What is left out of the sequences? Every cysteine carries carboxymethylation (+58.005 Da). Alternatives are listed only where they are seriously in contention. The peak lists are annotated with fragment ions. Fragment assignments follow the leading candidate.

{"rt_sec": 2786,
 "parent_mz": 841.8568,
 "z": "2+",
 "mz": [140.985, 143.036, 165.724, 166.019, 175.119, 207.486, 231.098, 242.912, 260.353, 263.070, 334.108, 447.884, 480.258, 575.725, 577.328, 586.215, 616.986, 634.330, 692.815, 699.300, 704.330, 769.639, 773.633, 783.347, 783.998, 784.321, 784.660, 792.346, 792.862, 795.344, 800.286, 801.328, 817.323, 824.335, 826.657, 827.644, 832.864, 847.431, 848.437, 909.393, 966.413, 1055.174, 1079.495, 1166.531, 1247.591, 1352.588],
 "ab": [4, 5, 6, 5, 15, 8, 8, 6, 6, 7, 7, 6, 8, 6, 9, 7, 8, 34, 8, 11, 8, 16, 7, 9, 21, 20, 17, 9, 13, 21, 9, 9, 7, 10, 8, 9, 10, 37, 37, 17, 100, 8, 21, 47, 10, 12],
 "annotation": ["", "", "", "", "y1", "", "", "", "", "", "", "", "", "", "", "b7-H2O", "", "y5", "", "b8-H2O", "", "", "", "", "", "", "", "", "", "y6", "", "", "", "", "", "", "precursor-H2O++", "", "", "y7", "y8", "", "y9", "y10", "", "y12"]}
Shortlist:
1) AGSDGESIGNCPFSQR: near certain
Modified residues: only the fixed ones
Elemental formula: C67H103N21O28S
Monoisotopic mass: 1681.7002 Da
Precursor error: -0.7 ppm
Intensity explained: 44%
Protein match: Chloride intracellular channel protein (CLIC4, A0A4X1VQ52)
Position in protein: 25-40
Measured neutral mass: 1681.699 Da
Order not fixed by the main ion series: A1-D4, G5-E6, P12-Q15

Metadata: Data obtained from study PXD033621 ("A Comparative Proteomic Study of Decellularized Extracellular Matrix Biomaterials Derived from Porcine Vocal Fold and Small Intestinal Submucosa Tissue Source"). The sample derives from Sus scrofa. Conditions of this sample: material: vocal fold; treatment: native (not decellularized). Digested with trypsin. Mass spectrometer used: Orbitrap Fusion.